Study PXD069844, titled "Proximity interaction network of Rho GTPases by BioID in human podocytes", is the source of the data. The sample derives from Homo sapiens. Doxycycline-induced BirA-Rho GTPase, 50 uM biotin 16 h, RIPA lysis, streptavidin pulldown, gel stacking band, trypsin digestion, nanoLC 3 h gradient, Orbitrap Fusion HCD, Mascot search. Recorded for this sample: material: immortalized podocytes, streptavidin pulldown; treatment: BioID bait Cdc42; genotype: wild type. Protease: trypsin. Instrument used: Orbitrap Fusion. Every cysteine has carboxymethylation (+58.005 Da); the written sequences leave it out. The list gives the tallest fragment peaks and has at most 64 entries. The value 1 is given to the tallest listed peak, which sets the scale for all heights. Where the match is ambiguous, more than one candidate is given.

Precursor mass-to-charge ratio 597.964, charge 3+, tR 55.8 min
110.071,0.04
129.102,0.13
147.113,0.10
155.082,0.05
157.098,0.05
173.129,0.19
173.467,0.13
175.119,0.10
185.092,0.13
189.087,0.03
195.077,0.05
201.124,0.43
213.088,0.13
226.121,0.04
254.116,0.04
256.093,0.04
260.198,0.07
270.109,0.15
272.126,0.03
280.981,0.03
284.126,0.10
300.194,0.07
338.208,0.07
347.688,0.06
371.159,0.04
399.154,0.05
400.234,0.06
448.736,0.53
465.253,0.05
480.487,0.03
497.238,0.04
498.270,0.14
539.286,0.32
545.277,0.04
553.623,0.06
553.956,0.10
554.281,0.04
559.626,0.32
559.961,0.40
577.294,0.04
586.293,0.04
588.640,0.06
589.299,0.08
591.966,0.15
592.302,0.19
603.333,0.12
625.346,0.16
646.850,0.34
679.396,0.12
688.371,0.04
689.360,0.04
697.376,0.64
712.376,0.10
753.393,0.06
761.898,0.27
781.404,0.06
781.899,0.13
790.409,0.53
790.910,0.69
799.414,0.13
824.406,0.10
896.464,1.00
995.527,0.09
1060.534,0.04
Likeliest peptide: [+27.9949]-SPGETSKPRPFAGGGYR
Estimated probability: 50%
Lower-ranked matches: S[+27.9949]PGETSKPRPFAGGGYR, 35%
The site of the modification is ambiguous.
What each peak is for the leading candidate: y15^2 M+1 = 790.910; y13^2 = 697.376; y15^2 = 790.409; y16^3 M+1 = 559.961; y12^2 = 646.850; y16^3 = 559.626; y10^2 = 539.286; y14^2 = 761.898; prec-H2O^3 M+1 = 592.302; prec-H2O^3 = 591.966; b3 = 270.109; a2 = 185.092; b2 = 213.088; y15-NH3^2 = 781.899; y11^2 = 603.333; int(PGE) = 284.126; y1 = 175.119; y8 = 824.406; y15-H2O^2 = 781.404; y14-NH3^2 = 753.393; b4 = 399.154; b2-H2O = 195.077; y13-H2O^2 = 688.371; a4 = 371.159; y10-NH3 = 1060.534